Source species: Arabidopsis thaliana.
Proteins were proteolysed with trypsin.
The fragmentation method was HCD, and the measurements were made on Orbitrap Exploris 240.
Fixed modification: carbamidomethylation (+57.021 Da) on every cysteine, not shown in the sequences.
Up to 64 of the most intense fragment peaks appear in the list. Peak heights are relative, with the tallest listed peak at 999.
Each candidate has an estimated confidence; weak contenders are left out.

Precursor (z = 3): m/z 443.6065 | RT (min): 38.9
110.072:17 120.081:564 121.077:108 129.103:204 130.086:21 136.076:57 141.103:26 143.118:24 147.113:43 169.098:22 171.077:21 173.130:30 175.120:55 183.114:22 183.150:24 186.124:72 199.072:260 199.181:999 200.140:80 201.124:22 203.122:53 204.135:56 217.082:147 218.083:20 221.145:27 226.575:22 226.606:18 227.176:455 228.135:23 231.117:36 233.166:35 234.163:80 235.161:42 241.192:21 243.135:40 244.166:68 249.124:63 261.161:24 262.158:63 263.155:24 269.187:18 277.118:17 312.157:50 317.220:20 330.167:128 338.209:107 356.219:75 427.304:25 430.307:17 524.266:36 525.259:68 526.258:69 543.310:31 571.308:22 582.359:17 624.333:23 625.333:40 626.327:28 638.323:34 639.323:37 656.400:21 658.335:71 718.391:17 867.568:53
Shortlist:
* FEGKPLVQILGK, probable, 85%
Modifications: none | Molecular formula: C63H105N15O16 | Calculated monoisotopic mass: 1327.7864 Da | Error: +8.5 ppm | Precursor neutral mass: 1327.798 Da | Stretches of unproven order: F1-E2, G3-K4, P5-Q8
Peak identities: 120.081: immonium F | 129.103: y1-H2O | 130.086: y1-NH3 | 147.113: y1 | 186.124: y2-H2O | 204.135: y2 | 249.124: a2 | 277.118: b2 | 317.220: y3 | 430.307: y4 | 582.359: y11-H2O++ | 867.568: y8